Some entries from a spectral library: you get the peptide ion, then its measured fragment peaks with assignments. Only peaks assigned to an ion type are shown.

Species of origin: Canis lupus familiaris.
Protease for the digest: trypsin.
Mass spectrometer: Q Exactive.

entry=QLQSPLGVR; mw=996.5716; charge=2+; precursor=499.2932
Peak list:
(158.093,3) "y1-NH3"
(175.119,24) "y1"
(198.087,6) "internal QS-H2O"
(214.155,34) "a2"
(216.099,3) "internal QS"
(224.139,38) "b2-H2O"
(225.123,18) "b2-NH3"
(242.150,19) "b2"
(271.177,16) "y5(2+)"
(314.692,3) "y6(2+)"
(331.209,25) "y3"
(352.198,14) "b3-H2O"
(353.181,30) "b3-NH3"
(369.717,4) "y7-H2O(2+)"
(370.213,4) "b3"
(444.294,11) "y4"
(490.287,72) "prec-H2O(2+)"
(541.346,90) "y5"
(628.378,92) "y6"
(738.433,10) "y7-H2O"
(739.411,29) "y7-NH3"
(756.437,100) "y7"
(869.525,6) "y8"
How sure: very high, 99%

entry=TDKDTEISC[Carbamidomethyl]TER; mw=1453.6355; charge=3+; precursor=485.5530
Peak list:
(175.119,23) "y1"
(405.209,36) "y3"
(460.202,6) "b4"
(565.239,38) "y4"
(652.272,100) "y5"
(672.288,9) "b6-H2O"
(690.291,40) "b6"
How sure: very high, 99%